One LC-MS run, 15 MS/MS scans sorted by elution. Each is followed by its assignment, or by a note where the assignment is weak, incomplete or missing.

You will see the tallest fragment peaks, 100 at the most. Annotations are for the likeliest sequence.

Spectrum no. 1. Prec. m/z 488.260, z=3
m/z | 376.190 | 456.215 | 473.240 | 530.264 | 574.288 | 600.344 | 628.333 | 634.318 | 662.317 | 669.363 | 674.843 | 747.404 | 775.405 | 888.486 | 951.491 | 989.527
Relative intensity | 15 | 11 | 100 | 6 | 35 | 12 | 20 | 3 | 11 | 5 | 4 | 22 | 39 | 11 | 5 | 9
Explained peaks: 376.190 = y3, 456.215 = y4-NH3, 473.240 = y4, 574.288 = y5, 628.333 = b5, 669.363 = y6-H2O, 674.843 = y11²⁺, 747.404 = a6, 775.405 = b6, 888.486 = b7, 989.527 = b8
Best candidate: ITRQEFLTPSNR selected as M+1, probability 0.99
Intensity explained: 88%
Bond coverage: 6 of 11
Protein match: Laccase BP76 (A0A0S3AND7)
Protein positions: 34-45
Stretches of unproven order: T2-E5, S10-R12

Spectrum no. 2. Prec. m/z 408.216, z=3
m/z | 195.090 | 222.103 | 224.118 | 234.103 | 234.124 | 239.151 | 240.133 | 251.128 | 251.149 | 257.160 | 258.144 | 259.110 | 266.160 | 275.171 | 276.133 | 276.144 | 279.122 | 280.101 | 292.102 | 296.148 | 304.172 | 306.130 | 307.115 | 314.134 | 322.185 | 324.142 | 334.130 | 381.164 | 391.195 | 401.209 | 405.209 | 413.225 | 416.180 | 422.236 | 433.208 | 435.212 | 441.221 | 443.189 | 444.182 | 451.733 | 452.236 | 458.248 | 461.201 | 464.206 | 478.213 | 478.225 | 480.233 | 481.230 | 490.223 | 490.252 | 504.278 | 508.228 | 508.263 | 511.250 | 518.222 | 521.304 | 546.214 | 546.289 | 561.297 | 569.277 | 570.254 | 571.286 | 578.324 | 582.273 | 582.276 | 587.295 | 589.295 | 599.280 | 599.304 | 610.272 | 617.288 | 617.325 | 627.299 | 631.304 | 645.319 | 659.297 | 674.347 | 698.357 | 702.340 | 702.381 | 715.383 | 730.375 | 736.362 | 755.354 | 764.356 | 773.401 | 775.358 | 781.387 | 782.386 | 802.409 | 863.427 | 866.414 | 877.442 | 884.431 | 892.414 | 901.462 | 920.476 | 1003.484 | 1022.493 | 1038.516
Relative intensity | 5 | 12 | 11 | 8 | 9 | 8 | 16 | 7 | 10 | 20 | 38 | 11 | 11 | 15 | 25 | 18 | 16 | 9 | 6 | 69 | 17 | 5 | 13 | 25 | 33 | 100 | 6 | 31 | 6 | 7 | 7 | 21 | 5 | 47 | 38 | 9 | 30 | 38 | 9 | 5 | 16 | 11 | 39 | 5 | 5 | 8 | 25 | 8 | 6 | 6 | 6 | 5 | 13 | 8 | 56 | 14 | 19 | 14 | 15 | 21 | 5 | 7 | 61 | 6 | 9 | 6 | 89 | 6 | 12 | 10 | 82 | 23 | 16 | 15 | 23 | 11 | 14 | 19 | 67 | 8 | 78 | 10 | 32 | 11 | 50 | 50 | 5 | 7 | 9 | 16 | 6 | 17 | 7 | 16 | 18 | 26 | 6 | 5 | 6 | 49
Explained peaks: 257.160 = y2-H2O, 258.144 = y2-NH3, 275.171 = y2, 304.172 = b3-H2O, 322.185 = b3, 381.164 = WHG internal, 401.209 = b7²⁺, 405.209 = y3-NH3, 422.236 = y3, 441.221 = HGVF internal, 461.201 = HWH internal, 480.233 = WHGV internal, 490.252 = b4-H2O, 504.278 = y4-NH3, 508.263 = b4, 511.250 = y8-NH3²⁺, 518.222 = HWHG internal, 521.304 = y4, 561.297 = y5-NH3, 578.324 = y5, 617.325 = a5, 645.319 = b5, 674.347 = a6, 698.357 = y6-NH3, 702.340 = b6, 715.383 = y6, 884.431 = y7-NH3, 901.462 = y7, 1038.516 = y8
Best candidate: AIHWHGVFQK, probability 0.99
Intensity explained: 40%
Bond coverage: 7 of 9
Protein match: Laccase BP76 (A0A0S3AND7)
Protein positions: 136-145
Stretches of unproven order: A1-I2, Q9-K10

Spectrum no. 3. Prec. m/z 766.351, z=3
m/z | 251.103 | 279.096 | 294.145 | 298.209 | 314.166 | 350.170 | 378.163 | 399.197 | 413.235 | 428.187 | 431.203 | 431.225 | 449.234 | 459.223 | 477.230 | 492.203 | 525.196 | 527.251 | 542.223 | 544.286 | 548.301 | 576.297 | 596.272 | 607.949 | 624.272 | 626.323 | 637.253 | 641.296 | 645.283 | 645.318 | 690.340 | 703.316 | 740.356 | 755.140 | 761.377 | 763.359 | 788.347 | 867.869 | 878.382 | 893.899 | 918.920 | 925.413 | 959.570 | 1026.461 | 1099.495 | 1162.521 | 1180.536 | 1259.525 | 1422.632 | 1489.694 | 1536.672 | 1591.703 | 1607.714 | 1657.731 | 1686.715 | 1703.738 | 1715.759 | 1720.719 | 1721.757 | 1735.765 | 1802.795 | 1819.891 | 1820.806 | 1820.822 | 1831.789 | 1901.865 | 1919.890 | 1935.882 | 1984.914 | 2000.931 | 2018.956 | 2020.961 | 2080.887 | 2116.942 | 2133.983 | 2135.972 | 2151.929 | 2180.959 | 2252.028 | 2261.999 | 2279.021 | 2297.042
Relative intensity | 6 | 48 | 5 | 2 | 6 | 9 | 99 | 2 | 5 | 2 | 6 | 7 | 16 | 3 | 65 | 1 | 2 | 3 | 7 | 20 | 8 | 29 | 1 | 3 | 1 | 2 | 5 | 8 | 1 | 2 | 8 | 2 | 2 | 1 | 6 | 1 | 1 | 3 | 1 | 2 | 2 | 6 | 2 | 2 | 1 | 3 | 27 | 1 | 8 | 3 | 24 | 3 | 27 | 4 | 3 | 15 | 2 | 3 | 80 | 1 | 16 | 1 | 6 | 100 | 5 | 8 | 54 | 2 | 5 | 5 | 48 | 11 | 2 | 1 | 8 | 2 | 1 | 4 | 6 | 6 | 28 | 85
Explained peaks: 251.103 = a2, 279.096 = b2, 294.145 = y2, 298.209 = VVV internal, 314.166 = DVV internal, 350.170 = a3, 378.163 = b3, 399.197 = VNAN internal, 413.235 = DVVV internal, 428.187 = NANQ internal, 431.203 = y3, 449.234 = a4, 459.223 = b4-H2O, 477.230 = b4, 544.286 = y4, 548.301 = a5, 576.297 = b5, 637.253 = PGTYW(+31.99) internal, 690.340 = b6, 761.377 = b7, 925.413 = y6, 1026.461 = y7, 1162.521 = y9-H2O, 1180.536 = y9, 1422.632 = y11, 1536.672 = y12, 1607.714 = y13, 1703.738 = y14-H2O, 1721.757 = y14, 1735.765 = b15-H2O, 1820.822 = y15, 1901.865 = y16-H2O, 1919.890 = y16, 2000.931 = y17-H2O, 2018.956 = y17, 2116.942 = y18-NH3, 2133.983 = y18, 2297.042 = precursor
Best candidate: YDVVVNANQNPGTYW(+31.99)IHM(+15.99)K, probability 0.90
Intensity explained: 83%
Bond coverage: 14 of 18
Protein match: Laccase BP76 (A0A0S3AND7)
Protein positions: 332-350
Stretches of unproven order: Q9-N10, P11-G12, Y14-W15, M18-K19

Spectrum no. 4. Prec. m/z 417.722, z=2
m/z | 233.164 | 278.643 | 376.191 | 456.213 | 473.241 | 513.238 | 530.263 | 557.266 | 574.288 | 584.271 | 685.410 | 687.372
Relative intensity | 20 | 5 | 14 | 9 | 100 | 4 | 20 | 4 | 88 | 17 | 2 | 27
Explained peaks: 233.164 = a2, 278.643 = y5-H2O²⁺, 376.191 = y3, 456.213 = y4-NH3, 473.241 = y4, 557.266 = y5-NH3, 574.288 = y5, 687.372 = y6
Best candidate: FLTPSNR, probability 0.99
Intensity explained: 86%
Bond coverage: 4 of 6
Protein match: Laccase BP76 (A0A0S3AND7)
Protein positions: 39-45
Stretches of unproven order: S5-R7

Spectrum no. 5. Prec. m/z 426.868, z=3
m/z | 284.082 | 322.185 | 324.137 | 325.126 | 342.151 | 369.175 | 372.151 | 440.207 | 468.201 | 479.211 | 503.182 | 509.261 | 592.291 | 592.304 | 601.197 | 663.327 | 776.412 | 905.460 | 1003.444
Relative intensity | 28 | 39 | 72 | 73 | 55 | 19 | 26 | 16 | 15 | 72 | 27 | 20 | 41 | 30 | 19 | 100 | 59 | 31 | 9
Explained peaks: 322.185 = AIH internal, 342.151 = y2, 479.211 = y3, 503.182 = b5, 592.304 = y4, 663.327 = y5, 776.412 = y6, 905.460 = y7
Best candidate: MAGNELAIHWH, probability 0.99
Intensity explained: 55%
Bond coverage: 6 of 10
Protein match: Laccase BP76 (A0A0S3AND7)
Protein positions: 130-140
Stretches of unproven order: M1-N4, W10-H11

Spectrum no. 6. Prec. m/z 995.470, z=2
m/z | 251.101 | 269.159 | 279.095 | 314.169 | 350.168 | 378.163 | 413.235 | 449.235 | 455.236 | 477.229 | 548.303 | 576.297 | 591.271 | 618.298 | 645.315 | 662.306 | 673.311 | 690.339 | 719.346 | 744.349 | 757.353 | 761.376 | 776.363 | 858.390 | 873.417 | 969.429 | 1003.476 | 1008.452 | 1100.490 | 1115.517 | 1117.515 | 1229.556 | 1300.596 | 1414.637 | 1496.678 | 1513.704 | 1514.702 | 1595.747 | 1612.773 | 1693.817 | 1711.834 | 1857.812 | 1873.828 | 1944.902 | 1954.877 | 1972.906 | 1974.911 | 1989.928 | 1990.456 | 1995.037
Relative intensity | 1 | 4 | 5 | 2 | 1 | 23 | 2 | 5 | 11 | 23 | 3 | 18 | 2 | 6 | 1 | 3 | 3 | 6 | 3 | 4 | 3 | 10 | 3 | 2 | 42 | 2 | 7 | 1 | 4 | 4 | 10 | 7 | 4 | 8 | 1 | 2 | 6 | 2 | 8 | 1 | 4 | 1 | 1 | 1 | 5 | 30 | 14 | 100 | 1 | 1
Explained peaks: 251.101 = a2, 269.159 = y2, 279.095 = b2, 314.169 = DVV internal, 350.168 = a3, 378.163 = b3, 413.235 = DVVV internal, 449.235 = a4, 455.236 = y3, 477.229 = b4, 548.303 = a5, 576.297 = b5, 618.298 = y4, 673.311 = b6-NH3, 690.339 = b6, 719.346 = y5, 744.349 = b7-NH3, 757.353 = y13²⁺, 761.376 = b7, 776.363 = y6, 858.390 = b8-NH3, 873.417 = y7, 1003.476 = b9, 1100.490 = b10-NH3, 1115.517 = y9, 1117.515 = b10, 1229.556 = y10, 1300.596 = y11, 1414.637 = y12, 1496.678 = y13-NH3, 1513.704 = y13, 1595.747 = y14-NH3, 1612.773 = y14, 1693.817 = y15-H2O, 1711.834 = y15, 1989.928 = precursor
Best candidate: YDVVVNANQNPGTYWIH, probability 0.99
Intensity explained: 83%
Bond coverage: 14 of 16
Protein match: Laccase BP76 (A0A0S3AND7)
Protein positions: 332-348
Stretches of unproven order: Y1-D2, I16-H17

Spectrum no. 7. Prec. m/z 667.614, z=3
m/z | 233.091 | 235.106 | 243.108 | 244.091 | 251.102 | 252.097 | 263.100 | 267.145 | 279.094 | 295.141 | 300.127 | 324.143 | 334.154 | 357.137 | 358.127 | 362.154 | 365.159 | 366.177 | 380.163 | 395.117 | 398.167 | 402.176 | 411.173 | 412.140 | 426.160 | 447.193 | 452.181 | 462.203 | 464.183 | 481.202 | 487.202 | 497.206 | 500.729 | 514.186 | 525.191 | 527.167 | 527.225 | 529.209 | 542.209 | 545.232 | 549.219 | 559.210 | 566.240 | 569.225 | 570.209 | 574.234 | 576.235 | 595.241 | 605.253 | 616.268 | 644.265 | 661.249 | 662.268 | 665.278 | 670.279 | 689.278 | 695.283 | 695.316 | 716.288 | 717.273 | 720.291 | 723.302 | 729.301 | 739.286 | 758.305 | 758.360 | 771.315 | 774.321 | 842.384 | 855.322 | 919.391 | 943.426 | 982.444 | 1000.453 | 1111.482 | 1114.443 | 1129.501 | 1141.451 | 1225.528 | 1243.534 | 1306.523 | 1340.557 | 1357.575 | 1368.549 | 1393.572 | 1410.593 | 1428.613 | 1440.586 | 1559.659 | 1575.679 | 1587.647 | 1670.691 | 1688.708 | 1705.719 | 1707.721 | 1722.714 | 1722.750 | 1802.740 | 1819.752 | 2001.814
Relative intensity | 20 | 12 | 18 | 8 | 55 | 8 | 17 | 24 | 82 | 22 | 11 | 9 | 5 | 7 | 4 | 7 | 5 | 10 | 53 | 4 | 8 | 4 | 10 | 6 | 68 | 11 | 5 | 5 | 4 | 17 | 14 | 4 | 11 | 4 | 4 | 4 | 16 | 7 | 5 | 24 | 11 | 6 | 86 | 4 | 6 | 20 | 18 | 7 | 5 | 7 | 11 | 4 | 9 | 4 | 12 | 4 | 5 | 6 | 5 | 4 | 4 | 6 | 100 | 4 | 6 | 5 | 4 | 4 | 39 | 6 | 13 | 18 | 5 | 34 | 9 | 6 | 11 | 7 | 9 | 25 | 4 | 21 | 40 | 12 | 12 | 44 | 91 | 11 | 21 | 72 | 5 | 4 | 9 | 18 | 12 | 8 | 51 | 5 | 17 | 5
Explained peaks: 235.106 = DF-CO internal, 243.108 = y2, 244.091 = NE internal, 251.102 = a2, 263.100 = DF internal, 267.145 = FF-CO internal, 279.094 = b2, 295.141 = FF internal, 300.127 = ANN internal, 324.143 = WH internal, 362.154 = y3-H2O, 366.177 = FFA internal, 380.163 = y3, 398.167 = a3, 411.173 = WHS internal, 426.160 = b3, 447.193 = FANN internal, 481.202 = DFFA internal, 487.202 = YWH internal, 500.729 = y8²⁺, 566.240 = y4, 574.234 = YWHS internal, 616.268 = a5, 644.265 = b5, 729.301 = y5, 758.305 = b6, 842.384 = y6, 855.322 = b7-NH3, 919.391 = y15²⁺, 943.426 = y7, 982.444 = y8-H2O, 1000.453 = y8, 1111.482 = y9-H2O, 1129.501 = y9, 1141.451 = b10-H2O, 1225.528 = y10-H2O, 1243.534 = y10, 1340.557 = y11-NH3, 1357.575 = y11, 1410.593 = y12-H2O, 1428.613 = y12, 1575.679 = y13, 1705.719 = y14-NH3, 1722.750 = y14, 1819.752 = y15-H2O
Best candidate: YDFFANNEGTLYWHSH, probability 0.99
Intensity explained: 76%
Bond coverage: 14 of 15
Protein match: Laccase BP76 (A0A0S3AND7)
Protein positions: 169-184
Stretches of unproven order: S15-H16

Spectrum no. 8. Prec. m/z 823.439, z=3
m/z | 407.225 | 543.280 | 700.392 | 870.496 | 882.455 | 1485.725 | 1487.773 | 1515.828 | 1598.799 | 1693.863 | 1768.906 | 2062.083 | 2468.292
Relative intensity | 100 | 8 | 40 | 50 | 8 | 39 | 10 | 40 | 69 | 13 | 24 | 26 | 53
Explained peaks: 407.225 = y3, 700.392 = y6, 870.496 = y8, 882.455 = b8, 1485.725 = b14, 1598.799 = b15, 1693.863 = b16-H2O, 1768.906 = b17, 2062.083 = b20, 2468.292 = precursor
Best candidate: LLEDRGPTMLSSGQLIGPPVPYK, probability 0.60

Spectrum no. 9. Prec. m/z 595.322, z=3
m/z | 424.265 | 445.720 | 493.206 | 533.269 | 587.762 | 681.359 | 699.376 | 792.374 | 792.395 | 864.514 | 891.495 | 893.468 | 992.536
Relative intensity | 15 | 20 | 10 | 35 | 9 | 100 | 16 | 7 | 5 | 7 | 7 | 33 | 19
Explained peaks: 424.265 = b4, 681.359 = b6, 891.495 = b8, 893.468 = y7, 992.536 = b9
Best candidate: RLPGQEPITFLLEDR, probability 0.90
Intensity explained: 61%
Bond coverage: 4 of 14
Protein match: Laccase BP76 (A0A0S3AND7)
Protein positions: 241-255
Stretches of unproven order: R1-G4, Q5-E6, P7-I8, F10-R15

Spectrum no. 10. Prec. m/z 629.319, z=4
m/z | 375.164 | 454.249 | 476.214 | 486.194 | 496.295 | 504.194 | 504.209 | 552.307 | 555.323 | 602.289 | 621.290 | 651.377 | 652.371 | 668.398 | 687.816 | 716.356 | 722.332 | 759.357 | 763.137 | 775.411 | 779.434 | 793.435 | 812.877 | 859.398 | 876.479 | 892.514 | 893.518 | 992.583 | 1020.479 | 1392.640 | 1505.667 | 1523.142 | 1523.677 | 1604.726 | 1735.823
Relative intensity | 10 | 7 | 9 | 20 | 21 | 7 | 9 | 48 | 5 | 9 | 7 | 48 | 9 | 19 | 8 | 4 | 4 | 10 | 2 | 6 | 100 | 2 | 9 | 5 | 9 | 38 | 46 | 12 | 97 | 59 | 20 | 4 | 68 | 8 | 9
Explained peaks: 552.307 = b6, 621.290 = PASDLH internal, 651.377 = b7, 687.816 = y13-H2O²⁺, 779.434 = b8, 892.514 = b9, 1020.479 = y9, 1392.640 = y13, 1505.667 = y14-H2O, 1523.677 = y14, 1604.726 = y15-H2O, 1735.823 = y16
Best candidate: VPLGANVQIVMGDVTPASDLHHPF, probability 0.90
Intensity explained: 68%
Bond coverage: 7 of 23
Protein match: Laccase BP76 (A0A0S3AND7)
Protein positions: 522-545
Stretches of unproven order: V1-N6, G12-T15, P16-F24

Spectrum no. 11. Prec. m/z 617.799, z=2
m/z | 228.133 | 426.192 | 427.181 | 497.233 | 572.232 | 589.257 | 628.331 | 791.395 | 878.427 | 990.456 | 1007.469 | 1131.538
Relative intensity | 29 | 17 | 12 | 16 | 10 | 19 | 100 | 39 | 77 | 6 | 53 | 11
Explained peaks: 228.133 = b2, 426.192 = b4-H2O, 427.181 = b4-NH3, 589.257 = b5-H2O, 628.331 = y5, 791.395 = y6, 878.427 = y7, 1007.469 = y8
Best candidate: NLESYLQPDR, probability 0.90
Intensity explained: 89%
Bond coverage: 4 of 9
Protein match: Laccase BP76 (A0A0S3AND7)
Protein positions: 24-33
Stretches of unproven order: N1-L2, L6-R10

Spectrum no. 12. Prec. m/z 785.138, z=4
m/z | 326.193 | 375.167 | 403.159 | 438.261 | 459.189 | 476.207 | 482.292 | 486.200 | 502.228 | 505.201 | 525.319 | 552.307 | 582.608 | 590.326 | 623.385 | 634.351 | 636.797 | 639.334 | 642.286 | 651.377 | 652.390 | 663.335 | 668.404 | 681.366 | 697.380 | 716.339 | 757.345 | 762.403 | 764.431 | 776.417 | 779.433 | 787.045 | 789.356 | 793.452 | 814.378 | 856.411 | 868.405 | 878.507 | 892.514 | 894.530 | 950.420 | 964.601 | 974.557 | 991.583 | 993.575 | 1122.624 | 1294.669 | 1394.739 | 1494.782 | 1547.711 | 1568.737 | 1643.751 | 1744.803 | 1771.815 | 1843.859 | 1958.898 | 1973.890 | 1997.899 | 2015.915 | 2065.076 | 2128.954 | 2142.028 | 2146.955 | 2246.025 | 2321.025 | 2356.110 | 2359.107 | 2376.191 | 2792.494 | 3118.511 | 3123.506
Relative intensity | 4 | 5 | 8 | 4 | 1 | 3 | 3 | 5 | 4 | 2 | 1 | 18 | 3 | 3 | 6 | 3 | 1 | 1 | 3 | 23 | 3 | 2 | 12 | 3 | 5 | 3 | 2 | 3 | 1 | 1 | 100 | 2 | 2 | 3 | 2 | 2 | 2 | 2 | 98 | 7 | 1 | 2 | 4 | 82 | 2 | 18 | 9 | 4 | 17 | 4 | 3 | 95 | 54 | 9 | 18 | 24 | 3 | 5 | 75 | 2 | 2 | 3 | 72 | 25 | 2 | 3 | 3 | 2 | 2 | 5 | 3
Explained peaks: 403.159 = VMGD internal, 552.307 = b6, 623.385 = a7, 634.351 = b7-NH3, 651.377 = b7, 762.403 = b8-NH3, 779.433 = b8, 787.045 = y21³⁺, 789.356 = y6, 892.514 = b9, 974.557 = b10-NH3, 991.583 = b10, 1122.624 = b11, 1294.669 = b13, 1494.782 = b15, 1643.751 = y14, 1744.803 = y15, 1843.859 = y16, 1958.898 = y17, 1997.899 = y18-H2O, 2015.915 = y18, 2128.954 = y19-H2O, 2146.955 = y19, 2246.025 = y20, 2359.107 = y21
Best candidate: VPLGANVQIVMGDVTPASDLHHPFH(+15.99)LHGY, probability 0.45 or VPLGANVQIVMGDVTPASDLHHPFHLH(+15.99)GY, probability 0.45
The peaks do not settle the modification site.
Protein match: Laccase BP76 (A0A0S3AND7)
Protein positions: 522-550

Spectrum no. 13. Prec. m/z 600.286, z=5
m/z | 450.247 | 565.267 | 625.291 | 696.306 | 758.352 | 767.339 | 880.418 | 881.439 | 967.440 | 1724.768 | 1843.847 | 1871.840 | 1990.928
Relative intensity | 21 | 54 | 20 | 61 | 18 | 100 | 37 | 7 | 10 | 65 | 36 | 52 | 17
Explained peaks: 450.247 = y3, 565.267 = y4, 696.306 = y5, 758.352 = b7, 767.339 = y6, 880.418 = y7, 967.440 = y24³⁺, 1724.768 = b15, 1843.847 = a16, 1871.840 = b16
Best candidate: PASDLHHPFHLHGYDFFVIAMDQFR, probability 0.90
Intensity explained: 91%
Bond coverage: 9 of 24
Protein match: Laccase BP76 (A0A0S3AND7)
Protein positions: 537-561
Stretches of unproven order: A2-H7, P8-D15, F17-V18, Q23-R25

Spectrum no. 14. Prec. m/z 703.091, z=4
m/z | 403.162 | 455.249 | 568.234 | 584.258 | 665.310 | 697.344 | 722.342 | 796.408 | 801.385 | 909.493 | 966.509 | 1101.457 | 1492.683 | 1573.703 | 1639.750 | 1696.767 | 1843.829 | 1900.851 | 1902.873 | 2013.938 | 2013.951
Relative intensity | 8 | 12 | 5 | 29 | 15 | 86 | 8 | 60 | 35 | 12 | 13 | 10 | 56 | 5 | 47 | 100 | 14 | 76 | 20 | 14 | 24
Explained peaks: 455.249 = b8²⁺, 584.258 = b5, 665.310 = y11²⁺, 697.344 = b6, 796.408 = b7, 801.385 = y7, 909.493 = b8, 966.509 = b9, 1492.683 = y12, 1639.750 = y13, 1696.767 = y14, 1843.829 = y15, 1900.851 = y16, 2013.951 = y17
Best candidate: KPDENIVLGFGFYN(+0.98)YLHGPNPFNR, probability 0.80

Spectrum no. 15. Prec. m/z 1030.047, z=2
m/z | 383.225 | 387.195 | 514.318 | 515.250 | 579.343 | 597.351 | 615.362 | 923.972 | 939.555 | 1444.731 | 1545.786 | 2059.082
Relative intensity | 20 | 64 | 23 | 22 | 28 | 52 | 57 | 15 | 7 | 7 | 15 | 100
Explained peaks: 383.225 = b4-H2O, 387.195 = y3, 514.318 = b5, 515.250 = y4, 597.351 = b6-H2O, 615.362 = b6, 923.972 = y16²⁺, 939.555 = b9, 1444.731 = y12, 1545.786 = y13, 2059.082 = precursor
Best candidate: LVSTLTPLNLESYLQPDR, probability 0.90
Intensity explained: 93%
Bond coverage: 6 of 17
Protein match: Laccase BP76 (A0A0S3AND7)
Protein positions: 16-33
Stretches of unproven order: L1-V2, S3-L5, P7-N9, L10-L14, P16-R18

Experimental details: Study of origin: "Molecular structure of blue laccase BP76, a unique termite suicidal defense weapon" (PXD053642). The biological source of the sample is Neocapritermes taracua. Sample conditions: material: purified blue laccase BP76 protein; extract: LysC and trypsin digest. The proteins had been digested by trypsin. Acquired on timsTOF SCP.